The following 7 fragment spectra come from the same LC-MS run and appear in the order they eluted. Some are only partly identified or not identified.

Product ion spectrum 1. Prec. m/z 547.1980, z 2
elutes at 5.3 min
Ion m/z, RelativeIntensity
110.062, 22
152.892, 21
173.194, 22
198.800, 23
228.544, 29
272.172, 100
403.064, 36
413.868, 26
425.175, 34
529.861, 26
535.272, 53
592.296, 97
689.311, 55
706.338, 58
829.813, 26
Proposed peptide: [Acetyl]-SC[Carbamidomethyl]NGGS[Phospho]HPR
Confidence in the match: 99%
Also possible: none
Formula: C38H61N16O18PS
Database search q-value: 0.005
Peaks accounted for:
| m/z | ion |
|---|---|
| 272.172 | y2 |
| 535.272 | y5-H3PO4 |
| 592.296 | y6-H3PO4 |
| 706.338 | y7-H3PO4 |

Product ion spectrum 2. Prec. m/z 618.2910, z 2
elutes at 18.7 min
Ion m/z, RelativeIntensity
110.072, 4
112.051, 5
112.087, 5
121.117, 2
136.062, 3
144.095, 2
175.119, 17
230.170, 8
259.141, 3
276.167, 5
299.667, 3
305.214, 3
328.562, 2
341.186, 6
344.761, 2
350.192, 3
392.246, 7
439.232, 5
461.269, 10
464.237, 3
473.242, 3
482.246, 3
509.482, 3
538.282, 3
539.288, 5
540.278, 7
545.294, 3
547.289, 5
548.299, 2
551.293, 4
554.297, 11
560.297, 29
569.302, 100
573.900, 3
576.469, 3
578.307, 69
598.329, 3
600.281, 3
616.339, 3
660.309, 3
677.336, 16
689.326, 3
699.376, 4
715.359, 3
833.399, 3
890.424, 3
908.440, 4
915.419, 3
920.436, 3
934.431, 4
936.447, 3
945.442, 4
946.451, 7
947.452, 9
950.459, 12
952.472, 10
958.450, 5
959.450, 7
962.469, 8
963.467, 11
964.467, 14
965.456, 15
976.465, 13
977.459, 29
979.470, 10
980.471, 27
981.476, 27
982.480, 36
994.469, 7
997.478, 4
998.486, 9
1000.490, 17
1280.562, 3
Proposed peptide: [TMTpro]-SS[Phospho]HTYTR
Confidence in the match: 95%
Also possible: none
Formula: C43[13C]7H80N13[15N]2O19P
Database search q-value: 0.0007
Peaks accounted for:
| m/z | ion |
|---|---|
| 110.072 | immonium H |
| 112.087 | immonium R-NH3 |
| 175.119 | y1 |
| 259.141 | y2-NH3 |
| 276.167 | y2 |
| 305.214 | whole tag |
| 350.192 | b4-H3PO4^2 |
| 392.246 | b1 |
| 439.232 | y3 |
| 461.269 | b2-H3PO4 |
| 482.246 | b6-H3PO4^2 |
| 540.278 | y4 |
| 569.302 | precursor-H3PO4^2 |
| 598.329 | b3-H3PO4 |
| 660.309 | y5-NH3 |
| 677.336 | y5 |
| 699.376 | b4-H3PO4 |

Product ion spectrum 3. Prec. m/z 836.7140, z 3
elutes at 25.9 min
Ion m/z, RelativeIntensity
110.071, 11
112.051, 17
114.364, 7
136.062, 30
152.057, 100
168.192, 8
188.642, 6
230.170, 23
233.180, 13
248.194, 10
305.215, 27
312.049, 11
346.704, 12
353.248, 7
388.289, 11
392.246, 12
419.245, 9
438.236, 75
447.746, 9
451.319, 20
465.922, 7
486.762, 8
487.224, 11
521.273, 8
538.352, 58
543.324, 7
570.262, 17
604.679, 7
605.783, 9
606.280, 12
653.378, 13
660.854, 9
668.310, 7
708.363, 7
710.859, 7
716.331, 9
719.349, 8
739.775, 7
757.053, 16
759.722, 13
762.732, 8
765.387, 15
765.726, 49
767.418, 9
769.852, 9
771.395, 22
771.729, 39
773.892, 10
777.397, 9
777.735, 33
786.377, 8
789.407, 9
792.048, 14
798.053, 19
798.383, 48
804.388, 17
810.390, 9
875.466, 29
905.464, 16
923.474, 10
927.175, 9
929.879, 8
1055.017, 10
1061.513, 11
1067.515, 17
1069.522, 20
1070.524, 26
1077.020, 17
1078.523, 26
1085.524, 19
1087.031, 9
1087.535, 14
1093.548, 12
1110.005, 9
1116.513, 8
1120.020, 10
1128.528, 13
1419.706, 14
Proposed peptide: [TMTpro]-SSGRNS[Phospho]PS[Phospho]AASTSSNDSK[TMTpro]
Confidence in the match: 95%
Also possible: none
Formula: C81[13C]14H162N26[15N]4O44P2
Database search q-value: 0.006
Peaks accounted for:
| m/z | ion |
|---|---|
| 305.215 | whole tag |
| 346.704 | b4^2 |
| 392.246 | b1 |
| 438.236 | b6-H3PO4^2 |
| 451.319 | y1 |
| 486.762 | b7-H3PO4^2 |
| 487.224 | b6^2 |
| 538.352 | y2 |
| 570.262 | b8-H3PO4^2 |
| 605.783 | b9-H3PO4^2 |
| 606.280 | b9-H3PO4^2 isotope |
| 653.378 | y3 |
| 767.418 | y4 |
| 875.466 | b6-H3PO4 |
| 923.474 | y6-H2O |

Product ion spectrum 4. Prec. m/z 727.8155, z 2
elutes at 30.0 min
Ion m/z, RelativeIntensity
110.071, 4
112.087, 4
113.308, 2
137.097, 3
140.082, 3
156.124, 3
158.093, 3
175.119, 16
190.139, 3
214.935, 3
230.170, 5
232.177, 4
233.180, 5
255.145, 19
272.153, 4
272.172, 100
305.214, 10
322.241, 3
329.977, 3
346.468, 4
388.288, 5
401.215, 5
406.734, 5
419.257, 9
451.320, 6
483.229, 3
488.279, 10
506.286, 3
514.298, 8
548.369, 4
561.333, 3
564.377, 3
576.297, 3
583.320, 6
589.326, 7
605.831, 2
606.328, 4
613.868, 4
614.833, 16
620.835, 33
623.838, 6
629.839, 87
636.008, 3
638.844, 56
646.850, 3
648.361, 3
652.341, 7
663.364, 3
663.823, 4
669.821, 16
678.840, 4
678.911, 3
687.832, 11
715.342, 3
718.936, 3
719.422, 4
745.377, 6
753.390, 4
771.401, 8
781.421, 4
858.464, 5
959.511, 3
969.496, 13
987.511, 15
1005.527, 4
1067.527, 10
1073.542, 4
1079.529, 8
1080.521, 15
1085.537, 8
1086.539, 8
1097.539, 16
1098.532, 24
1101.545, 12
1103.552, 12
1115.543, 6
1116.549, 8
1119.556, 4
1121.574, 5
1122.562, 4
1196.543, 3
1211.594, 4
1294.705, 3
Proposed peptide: [TMTpro]-NS[Phospho]TSS[Phospho]IEPR
Confidence in the match: 80%
Also possible: [TMTpro]-NS[Phospho]TS[Phospho]SIEPR (5%); [TMTpro]-NST[Phospho]SS[Phospho]IEPR (5%)
These differ only in where the modification sits.
Peaks accounted for, assuming the first:
| m/z | ion |
|---|---|
| 112.087 | immonium R-NH3 |
| 158.093 | y1-NH3 |
| 175.119 | y1 |
| 255.145 | y2-NH3 |
| 272.172 | y2 |
| 305.214 | whole tag |
| 401.215 | y3 |
| 419.257 | b1 |
| 488.279 | b2-H3PO4 |
| 514.298 | y4 |
| 583.320 | y5-H3PO4 |
| 589.326 | b3-H3PO4 |
| 771.401 | y7-H3PO4 |

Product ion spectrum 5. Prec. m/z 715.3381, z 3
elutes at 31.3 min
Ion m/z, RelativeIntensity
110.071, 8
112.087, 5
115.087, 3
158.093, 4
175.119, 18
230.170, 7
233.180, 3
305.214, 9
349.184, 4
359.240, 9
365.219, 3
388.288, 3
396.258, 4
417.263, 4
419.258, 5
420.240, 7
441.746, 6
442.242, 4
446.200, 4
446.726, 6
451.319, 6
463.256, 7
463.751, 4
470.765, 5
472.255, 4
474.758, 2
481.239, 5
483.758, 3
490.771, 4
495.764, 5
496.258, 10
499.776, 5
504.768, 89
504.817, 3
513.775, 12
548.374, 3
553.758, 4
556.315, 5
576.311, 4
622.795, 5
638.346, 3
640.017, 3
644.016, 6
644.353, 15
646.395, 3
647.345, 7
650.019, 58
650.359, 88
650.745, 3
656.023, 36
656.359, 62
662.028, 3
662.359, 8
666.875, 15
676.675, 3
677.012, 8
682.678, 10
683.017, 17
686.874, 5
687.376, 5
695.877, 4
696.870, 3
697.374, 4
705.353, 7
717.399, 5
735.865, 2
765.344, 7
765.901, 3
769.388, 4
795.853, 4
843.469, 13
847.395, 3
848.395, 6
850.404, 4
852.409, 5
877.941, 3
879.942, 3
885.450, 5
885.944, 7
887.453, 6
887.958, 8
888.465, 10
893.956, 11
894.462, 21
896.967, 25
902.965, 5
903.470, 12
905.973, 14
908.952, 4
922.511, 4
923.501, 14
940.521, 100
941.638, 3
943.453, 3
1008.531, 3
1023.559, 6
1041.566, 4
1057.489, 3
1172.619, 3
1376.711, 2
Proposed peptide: [TMTpro]-NHS[Phospho]GSRT[Phospho]PPVALNSSR
Confidence in the match: 90%
Also possible: [TMTpro]-NHS[Phospho]GS[Phospho]RTPPVALNSSR (5%)
These differ only in where the modification sits.
Formula: C76[13C]7H141N27[15N]2O33P2
Peaks accounted for, assuming the first:
| m/z | ion |
|---|---|
| 110.071 | immonium H |
| 112.087 | immonium R-NH3 |
| 158.093 | y1-NH3 |
| 175.119 | y1 |
| 305.214 | whole tag |
| 349.184 | y3 |
| 365.219 | int. PPVA |
| 419.258 | b1 |
| 446.200 | y4-NH3 |
| 470.765 | y9^2 |
| 553.758 | b7-H3PO4^2 |
| 556.315 | b2 |
| 576.311 | y5 |
| 647.345 | y6 |
| 662.359 | y13-H3PO4^2 |
| 682.678 | precursor-H3PO4^3 |
| 683.017 | precursor-H3PO4^3 isotope |
| 735.865 | b11-H3PO4^2 |
| 769.388 | b5-H3PO4 |
| 843.469 | y8 |
| 922.511 | y9-H2O |
| 923.501 | y9-NH3 |
| 940.521 | y9 |
| 1023.559 | y10-H3PO4 |

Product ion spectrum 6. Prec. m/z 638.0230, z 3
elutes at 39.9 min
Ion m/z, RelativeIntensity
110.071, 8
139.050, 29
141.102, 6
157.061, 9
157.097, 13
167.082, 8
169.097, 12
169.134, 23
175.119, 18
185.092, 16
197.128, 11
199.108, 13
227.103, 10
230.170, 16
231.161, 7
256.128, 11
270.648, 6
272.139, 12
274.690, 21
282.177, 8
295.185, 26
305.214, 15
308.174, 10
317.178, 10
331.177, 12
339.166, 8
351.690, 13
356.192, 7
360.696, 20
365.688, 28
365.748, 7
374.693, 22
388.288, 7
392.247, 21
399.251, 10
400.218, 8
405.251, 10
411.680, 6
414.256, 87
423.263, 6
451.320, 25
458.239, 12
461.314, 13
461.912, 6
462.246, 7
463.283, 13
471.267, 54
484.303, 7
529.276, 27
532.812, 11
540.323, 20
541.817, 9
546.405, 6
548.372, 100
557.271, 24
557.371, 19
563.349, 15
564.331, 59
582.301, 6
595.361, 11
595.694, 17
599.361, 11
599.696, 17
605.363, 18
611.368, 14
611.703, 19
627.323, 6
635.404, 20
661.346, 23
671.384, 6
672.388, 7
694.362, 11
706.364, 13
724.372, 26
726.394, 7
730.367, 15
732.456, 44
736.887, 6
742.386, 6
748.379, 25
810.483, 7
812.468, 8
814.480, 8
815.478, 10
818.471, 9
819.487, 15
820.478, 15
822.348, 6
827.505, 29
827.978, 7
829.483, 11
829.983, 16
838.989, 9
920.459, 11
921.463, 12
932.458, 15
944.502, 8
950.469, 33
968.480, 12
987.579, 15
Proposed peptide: [TMTpro]-RLPSS[Phospho]PASPSPK[TMTpro]
Confidence in the match: 90%
Also possible: [TMTpro]-RLPS[Phospho]SPASPSPK[TMTpro] (5%)
These differ only in where the modification sits.
Formula: C69[13C]14H141N18[15N]4O26P
Peaks accounted for, assuming the first:
| m/z | ion |
|---|---|
| 231.161 | b1^2 |
| 256.128 | int. PAS |
| 274.690 | y2^2 |
| 305.214 | whole tag |
| 414.256 | b5-H3PO4^2 |
| 451.320 | y1 |
| 461.314 | b1 |
| 541.817 | b8-H3PO4^2 |
| 546.405 | a2 |
| 548.372 | y2 |
| 557.371 | b2-NH3 |
| 605.363 | precursor-H3PO4^3 |
| 635.404 | y3 |
| 732.456 | y4 |
| 819.487 | y5 |
| 827.505 | b5-H3PO4 |
| 987.579 | y7 |

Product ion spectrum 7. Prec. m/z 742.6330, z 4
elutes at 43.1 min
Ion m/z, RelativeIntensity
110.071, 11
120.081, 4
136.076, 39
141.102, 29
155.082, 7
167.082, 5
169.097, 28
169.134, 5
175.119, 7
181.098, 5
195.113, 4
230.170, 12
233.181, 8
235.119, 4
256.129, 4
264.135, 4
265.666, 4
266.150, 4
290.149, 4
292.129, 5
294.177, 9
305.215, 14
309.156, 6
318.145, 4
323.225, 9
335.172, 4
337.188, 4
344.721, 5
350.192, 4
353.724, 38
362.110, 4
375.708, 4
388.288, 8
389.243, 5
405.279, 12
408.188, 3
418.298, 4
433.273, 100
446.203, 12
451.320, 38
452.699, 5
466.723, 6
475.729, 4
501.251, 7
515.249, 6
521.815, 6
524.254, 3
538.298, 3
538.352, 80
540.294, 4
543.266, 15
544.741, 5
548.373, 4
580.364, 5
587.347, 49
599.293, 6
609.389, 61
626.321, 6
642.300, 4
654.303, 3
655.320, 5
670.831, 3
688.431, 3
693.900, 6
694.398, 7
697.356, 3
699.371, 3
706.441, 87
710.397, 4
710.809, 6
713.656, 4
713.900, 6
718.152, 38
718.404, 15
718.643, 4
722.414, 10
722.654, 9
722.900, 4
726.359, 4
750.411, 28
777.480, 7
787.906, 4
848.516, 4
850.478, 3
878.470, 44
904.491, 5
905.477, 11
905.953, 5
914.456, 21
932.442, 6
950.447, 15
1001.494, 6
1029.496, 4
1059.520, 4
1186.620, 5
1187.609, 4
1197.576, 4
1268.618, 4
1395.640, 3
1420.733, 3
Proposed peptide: [TMTpro]-QPGYQPPNPHPGPSS[Phospho]PPAAPASK[TMTpro]
Confidence in the match: 75%
Also possible: [TMTpro]-QPGYQPPNPHPGPS[Phospho]SPPAAPASK[TMTpro] (25%)
These differ only in where the modification sits.
Peaks accounted for, assuming the first:
| m/z | ion |
|---|---|
| 110.071 | immonium H |
| 136.076 | immonium Y |
| 141.102 | int. PA-CO |
| 155.082 | int. PG |
| 169.097 | int. PA |
| 195.113 | int. PP |
| 235.119 | int. PH |
| 256.129 | int. PAS |
| 264.135 | int. YQ-CO |
| 266.150 | int. PPA |
| 292.129 | int. YQ |
| 305.215 | whole tag |
| 309.156 | int. PPN |
| 318.145 | int. PGY |
| 337.188 | int. PPAA |
| 344.721 | y4-H2O^2 |
| 353.724 | y4^2 |
| 362.110 | int. S[Phospho]PP |
| 389.243 | y5^2 |
| 405.279 | a1 |
| 433.273 | b1 |
| 446.203 | int. PGYQ |
| 451.320 | y1 |
| 521.815 | y8^2 |
| 538.352 | y2 |
| 543.266 | int. PPNPH |
| 587.347 | b3 |
| 609.389 | y3 |
| 688.431 | y4-H2O |
| 697.356 | y11^2 |
| 706.441 | y4 |
| 722.414 | a4 |
| 750.411 | b4 |
| 777.480 | y5 |
| 787.906 | b12^2 |
| 848.516 | y6 |
| 850.478 | a5 |
| 878.470 | b5 |
| 914.456 | b15-H3PO4^2 |
| 1186.620 | b8 |
| 1420.733 | b10 |

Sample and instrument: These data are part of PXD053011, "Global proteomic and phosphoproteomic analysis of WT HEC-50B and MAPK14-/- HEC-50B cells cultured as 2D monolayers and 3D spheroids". The analysed material came from Homo sapiens. Experimental condition: strain: HEC-50B; material: cells; time: 12 days culture; extract: phosphopeptides (Fe-NTA enrichment); mixed conditions: wild type and MAPK14 knockout, 2D monolayer and 3D spheroid; fraction: 1. Digestion protease: trypsin. Recorded with HCD fragmentation (instrument: Orbitrap Exploris 480).